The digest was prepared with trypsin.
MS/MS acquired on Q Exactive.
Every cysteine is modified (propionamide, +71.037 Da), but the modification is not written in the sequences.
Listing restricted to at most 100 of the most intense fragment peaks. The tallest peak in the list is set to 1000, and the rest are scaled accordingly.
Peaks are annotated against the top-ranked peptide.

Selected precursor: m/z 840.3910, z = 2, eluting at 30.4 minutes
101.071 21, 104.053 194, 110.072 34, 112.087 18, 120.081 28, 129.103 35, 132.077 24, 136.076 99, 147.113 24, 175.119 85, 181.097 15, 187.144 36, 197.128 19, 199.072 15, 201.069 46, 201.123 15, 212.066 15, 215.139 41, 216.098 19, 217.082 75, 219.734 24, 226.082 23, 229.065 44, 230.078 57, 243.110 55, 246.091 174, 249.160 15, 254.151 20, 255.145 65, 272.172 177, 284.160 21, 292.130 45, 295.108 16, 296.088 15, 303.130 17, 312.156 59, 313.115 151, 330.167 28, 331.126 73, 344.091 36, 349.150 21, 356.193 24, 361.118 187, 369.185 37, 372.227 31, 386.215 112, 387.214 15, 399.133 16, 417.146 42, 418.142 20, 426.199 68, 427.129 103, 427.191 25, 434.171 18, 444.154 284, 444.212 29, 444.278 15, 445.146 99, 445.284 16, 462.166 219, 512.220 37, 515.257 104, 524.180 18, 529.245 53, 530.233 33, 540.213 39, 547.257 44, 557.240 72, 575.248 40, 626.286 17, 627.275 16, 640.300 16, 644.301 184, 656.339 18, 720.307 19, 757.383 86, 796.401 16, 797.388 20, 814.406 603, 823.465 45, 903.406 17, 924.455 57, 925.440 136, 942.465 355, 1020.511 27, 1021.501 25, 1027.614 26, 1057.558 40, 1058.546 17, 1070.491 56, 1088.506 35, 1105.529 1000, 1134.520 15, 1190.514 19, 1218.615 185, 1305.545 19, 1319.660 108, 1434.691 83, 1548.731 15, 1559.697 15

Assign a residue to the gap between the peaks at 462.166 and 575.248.
Gap 113.082: leucine or isoleucine (L/I), residue mass 113.084.

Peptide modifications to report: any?
No, none to report.

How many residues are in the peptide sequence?
It contains 14 residues.

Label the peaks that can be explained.
175.12 y1+ +R | 272.17 y2+ +P | 386.22 y3+ +N | 515.26 y4+ +E | 644.30 y5+ +E | 757.38 y6+ +I | 814.41 y7+ +G | 942.47 y8+ +Q | 1105.53 y9+ +Y | 1218.62 y10+ +I | 1319.66 y11+ +T | 1434.69 y12+ +D | 1548.73 y13+ +N | 246.09 b2+ +MN | 361.12 b3+ +D | 462.17 b4+ +T | 575.25 b5+ +I | 255.15 y2-NH3+ | 369.19 y3-NH3+ | 626.29 y5-H2O+ | 627.28 y5-NH3+ | 796.40 y7-H2O+ | 924.46 y8-H2O+ | 925.44 y8-NH3+ | 1088.51 y9-NH3+ | 229.07 b2-NH3+ | 344.09 b3-NH3+ | 444.15 b4-H2O+ | 557.24 b5-H2O+ | 720.31 b6-H2O+ | 434.17 a4+ | 547.26 a5+ | 187.14 internal TI-CO | 197.13 internal TI-H2O | 199.07 internal DT-H2O | 215.14 internal TI | 217.08 internal DT | 230.08 internal ND | 292.13 internal YQ | 312.16 internal DTI-H2O | 313.12 internal NDT-H2O | 330.17 internal DTI | 331.13 internal NDT | 349.15 internal YQG | 444.21 internal NDTI | 101.07 Imm-Q | 104.05 Imm-M | 112.09 Imm-R-NH3 | 136.08 Imm-Y

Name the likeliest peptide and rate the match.
1. MNDTIYQGIEENPR (99%)

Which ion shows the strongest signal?
It is y9+ at m/z 1105.529: the last 9 residues (YQGIEENPR), charge 1+.